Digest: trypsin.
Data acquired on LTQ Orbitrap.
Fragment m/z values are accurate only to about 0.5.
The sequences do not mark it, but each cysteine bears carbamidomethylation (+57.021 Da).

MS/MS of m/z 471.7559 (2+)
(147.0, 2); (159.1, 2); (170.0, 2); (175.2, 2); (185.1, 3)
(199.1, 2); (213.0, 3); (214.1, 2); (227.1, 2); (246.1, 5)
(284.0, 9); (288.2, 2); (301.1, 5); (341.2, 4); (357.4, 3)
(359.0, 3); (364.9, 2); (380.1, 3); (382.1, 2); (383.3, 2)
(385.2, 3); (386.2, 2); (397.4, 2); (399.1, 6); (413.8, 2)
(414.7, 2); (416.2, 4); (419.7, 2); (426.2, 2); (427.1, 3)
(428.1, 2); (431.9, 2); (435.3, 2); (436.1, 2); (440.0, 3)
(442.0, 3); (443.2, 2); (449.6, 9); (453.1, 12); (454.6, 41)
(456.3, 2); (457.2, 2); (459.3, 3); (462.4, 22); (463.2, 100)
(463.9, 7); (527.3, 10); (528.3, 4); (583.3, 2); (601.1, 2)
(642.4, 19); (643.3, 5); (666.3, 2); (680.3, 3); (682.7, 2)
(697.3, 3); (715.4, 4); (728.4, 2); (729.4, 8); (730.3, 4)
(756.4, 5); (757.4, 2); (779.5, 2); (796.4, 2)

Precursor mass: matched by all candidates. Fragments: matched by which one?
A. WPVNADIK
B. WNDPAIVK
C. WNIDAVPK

Best fit: B

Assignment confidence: firm, 98%
What each peak is:
| m/z | ion |
|---|---|
| 147.0 | y1 |
| 246.1 | y2 |
| 527.3 | y5 |
| 642.4 | y6 |
| 756.4 | y7 |
| 301.1 | b2 |
| 416.2 | b3 |
| 697.3 | b6 |
| 796.4 | b7 |
| 341.2 | y3-H2O |
| 284.0 | b2-NH3 |
| 399.1 | b3-NH3 |
| 680.3 | b6-NH3 |
| 462.4 | precursor-H2O^2 |
| 528.3 | y5 iso1 |
| 643.3 | y6 iso1 |
| 757.4 | y7 iso1 |